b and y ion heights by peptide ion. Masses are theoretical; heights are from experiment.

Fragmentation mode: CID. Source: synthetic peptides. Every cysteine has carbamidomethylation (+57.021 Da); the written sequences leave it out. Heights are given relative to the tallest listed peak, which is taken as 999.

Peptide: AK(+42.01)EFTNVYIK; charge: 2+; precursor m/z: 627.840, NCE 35
242.150,310 b2
260.197,50 y2
371.193,210 b3
423.260,240 y3
518.261,70 b4
522.329,50 y4
592.322,110 y9(2+)
619.309,260 b5
636.372,80 y5
733.352,20 b6
737.419,220 y6
832.420,140 b7
884.488,490 y7
995.483,120 b8
1013.530,999 y8
1108.567,180 b9

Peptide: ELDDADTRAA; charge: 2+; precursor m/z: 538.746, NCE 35
161.092,80 y2
243.134,100 b2
267.138,10 y5(2+)
302.656,70 y6(2+)
317.193,260 y3
358.161,50 b3
360.170,30 y7(2+)
417.683,120 y8(2+)
418.241,999 y4
458.704,130 b8(2+)
473.188,100 b4
474.225,100 y9(2+)
494.223,599 b9(2+)
533.268,410 y5
544.225,20 b5
604.305,440 y6
659.252,100 b6
719.332,300 y7
760.300,80 b7
834.359,559 y8
916.401,120 b8
947.443,10 y9

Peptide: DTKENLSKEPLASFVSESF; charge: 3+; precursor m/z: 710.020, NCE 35
253.118,100 y2
382.161,10 y3
458.740,20 b8(2+)
469.193,80 y4
474.219,10 b4
523.262,80 b9(2+)
568.261,50 y5
571.788,20 b10(2+)
588.262,20 b5
628.330,150 b11(2+)
663.849,170 b12(2+)
670.840,10 y12(2+)
701.346,60 b6
770.898,30 y14(2+)
780.899,140 b14(2+)
788.378,30 b7
802.362,90 y7
830.433,679 b15(2+)
873.399,160 y8
892.441,20 y16(2+)
938.470,969 b17(2+)
956.489,20 y17(2+)
981.986,999 b18(2+)
1045.516,20 b9
1083.536,40 y10
1212.578,10 y11

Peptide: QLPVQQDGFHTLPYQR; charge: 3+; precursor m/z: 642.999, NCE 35
242.150,40 b2
457.746,30 y7(2+)
559.791,110 y9(2+)
563.294,999 y4
617.304,50 y10(2+)
626.309,10 b11(2+)
676.378,20 y5
681.333,90 y11(2+)
682.852,30 b12(2+)
745.363,50 y12(2+)
777.425,30 y6
794.897,30 y13(2+)
843.423,440 y14(2+)

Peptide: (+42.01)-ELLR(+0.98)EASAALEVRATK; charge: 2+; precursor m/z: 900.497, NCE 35
285.145,240 b2
319.198,60 y3
398.229,370 b3
457.235,20 b8(2+)
475.299,260 y4
479.788,20 y9(2+)
523.304,20 y10(2+)
555.314,50 b4
558.822,60 y11(2+)
574.367,519 y5
613.817,40 b11(2+)
623.344,210 y12(2+)
684.356,220 b5
701.886,130 y13(2+)
703.410,470 y6
741.402,40 b13(2+)
755.393,290 b6
758.428,90 y14(2+)
776.920,30 b14(2+)
814.970,669 y15(2+)
816.494,440 y7
827.444,50 b15(2+)
842.425,80 b7
887.531,529 y8
913.463,40 b8
958.568,380 y9
984.500,180 b9
1045.600,549 y10
1097.584,80 b10
1116.637,579 y11
1226.626,40 b11
1245.680,999 y12
1325.695,20 b12
1402.765,90 y13
1481.796,40 b13
1552.833,60 b14
1653.881,70 b15

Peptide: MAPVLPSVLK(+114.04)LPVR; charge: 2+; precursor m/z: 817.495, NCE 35
300.138,20 b3
371.240,100 y3
399.206,50 b4
484.324,150 y4
512.290,250 b5
513.327,40 y8(2+)
561.853,100 y9(2+)
575.836,20 b10(2+)
609.343,20 b6
618.395,110 y10(2+)
667.930,10 y11(2+)
696.375,30 b7
716.456,959 y12(2+)
726.462,90 y5
751.974,50 y13(2+)
795.443,70 b8
839.546,130 y6
908.527,30 b9
938.615,30 y7
1025.647,50 y8
1122.699,999 y9
1150.665,40 b10
1235.783,90 y10
1263.749,60 b11
1431.905,10 y12

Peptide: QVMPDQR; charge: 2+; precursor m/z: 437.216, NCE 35
228.134,105 b2
258.132,315 y4(2+)
303.178,315 y2
323.652,210 y5(2+)
359.175,105 b3
515.257,999 y4
571.254,158 b5
646.298,263 y5

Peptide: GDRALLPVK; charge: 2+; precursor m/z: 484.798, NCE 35
147.113,120 y1
228.663,10 y4(2+)
246.181,30 y2
313.685,10 b6(2+)
329.157,40 b3
343.234,509 y3
362.211,450 b7(2+)
398.774,609 y7(2+)
400.194,30 b4
411.745,60 b8(2+)
456.318,100 y4
513.278,110 b5
569.402,20 y5
626.362,999 b6
640.439,60 y6
723.415,20 b7
822.483,829 b8

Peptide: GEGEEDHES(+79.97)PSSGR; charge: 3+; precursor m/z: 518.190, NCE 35
187.071,80 b2
244.093,10 b3
252.132,40 y5(2+)
335.631,10 y6(2+)
373.135,20 b4
406.204,20 y4
442.157,30 b8(2+)
468.682,30 y8(2+)
502.178,50 b5
503.257,120 y5
526.196,10 y9(2+)
590.717,100 y10(2+)
617.205,20 b6
655.238,60 y11(2+)
661.214,30 b12(2+)
683.749,999 y12(2+)
689.725,10 b13(2+)
754.264,10 b7

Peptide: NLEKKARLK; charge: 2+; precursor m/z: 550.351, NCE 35
228.134,500 b2
260.197,200 y2
357.177,300 b3
372.266,200 y6(2+)
416.298,100 y3
420.756,100 b7(2+)
436.787,500 y7(2+)
477.298,999 b8(2+)
485.272,599 b4
487.335,699 y4
493.329,500 y8(2+)
613.367,200 b5
615.430,999 y5
684.404,200 b6
743.525,899 y6
840.505,300 b7
872.568,500 y7
953.589,300 b8